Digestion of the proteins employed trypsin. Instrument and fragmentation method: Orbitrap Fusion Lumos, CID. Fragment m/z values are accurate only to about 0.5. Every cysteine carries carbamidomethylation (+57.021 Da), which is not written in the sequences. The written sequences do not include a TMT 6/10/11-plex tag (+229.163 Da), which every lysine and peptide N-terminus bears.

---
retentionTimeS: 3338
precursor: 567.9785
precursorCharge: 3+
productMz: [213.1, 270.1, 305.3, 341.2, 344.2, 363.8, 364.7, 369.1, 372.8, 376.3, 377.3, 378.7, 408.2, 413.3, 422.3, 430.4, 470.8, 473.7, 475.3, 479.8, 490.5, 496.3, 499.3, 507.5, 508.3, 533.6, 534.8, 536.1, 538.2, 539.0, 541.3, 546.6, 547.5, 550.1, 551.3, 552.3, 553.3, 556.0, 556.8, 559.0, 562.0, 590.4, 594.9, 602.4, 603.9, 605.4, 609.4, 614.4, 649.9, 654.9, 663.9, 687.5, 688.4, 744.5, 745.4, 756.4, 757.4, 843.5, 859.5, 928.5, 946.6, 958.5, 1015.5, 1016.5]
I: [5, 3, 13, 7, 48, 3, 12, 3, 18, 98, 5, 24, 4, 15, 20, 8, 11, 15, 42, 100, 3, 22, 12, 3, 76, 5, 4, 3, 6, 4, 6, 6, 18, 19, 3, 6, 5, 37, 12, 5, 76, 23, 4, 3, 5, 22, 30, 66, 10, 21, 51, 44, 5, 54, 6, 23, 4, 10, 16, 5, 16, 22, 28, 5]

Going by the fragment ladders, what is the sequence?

With a charge of 3+, the precursor at m/z 567.9785 amounts to 1700.914 Da as a neutral molecule.

y series from the C-terminal end, starting value H2O + H+ (19.018):
y1 376.3: +357.3 = K(+229.16)
y2 475.3: +99.0 = V
y3 590.4: +115.1 = D
y4 687.5: +97.1 = P
y5 744.5: +57.0 = G
y6 859.5: +115.0 = D
y7 946.6: +87.1 = S
Intact peptide (MH+) less the final y ion: 755.3 = an unassigned stretch

b series, read from the N-terminus, starting from a proton (1.007):
b2 496.3: +495.3 = perhaps E + H, after taking off the terminal +229.16 (order unknown)
b3 609.4: +113.1 = L/I
b4 756.4: +147.0 = F
b5 843.5: +87.1 = S
b6 958.5: +115.0 = D
b7 1015.5: +57.0 = G

Reading, N- to C-terminus: {495.3}LFSDGPDVK (unresolved stretches are given as masses). I and L are not distinguished.

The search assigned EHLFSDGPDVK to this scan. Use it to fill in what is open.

- (tmt)-EH: calculated 495.264, observed 495.3
Its calculated mass is 1700.914 Da, and the precursor gives 1700.914.

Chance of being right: 99%
Labelled peaks: [(305.3, "b3 2+"), (344.2, "y4 2+"), (363.8, "y5-H2O 2+"), (372.8, "y5 2+"), (376.3, "y1"), (377.3, "y1 M+1"), (378.7, "b4 2+"), (413.3, "b5-H2O 2+"), (422.3, "b5 2+"), (430.4, "y6 2+"), (470.8, "b6-H2O 2+"), (473.7, "y7 2+"), (475.3, "y2"), (479.8, "b6 2+"), (496.3, "b2"), (499.3, "b7-H2O 2+"), (508.3, "b7 2+"), (547.5, "y8 2+"), (562.0, "precursor-H2O 3+"), (590.4, "y3"), (594.9, "y9-H2O 2+"), (603.9, "y9 2+"), (605.4, "b9-H2O 2+"), (609.4, "b3"), (614.4, "b9 2+"), (654.9, "b10-H2O 2+"), (663.9, "b10 2+"), (687.5, "y4"), (688.4, "y4 M+1"), (744.5, "y5"), (745.4, "y5 M+1"), (756.4, "b4"), (757.4, "b4 M+1"), (843.5, "b5"), (859.5, "y6"), (928.5, "y7-H2O"), (946.6, "y7"), (958.5, "b6"), (1015.5, "b7"), (1016.5, "b7 M+1")]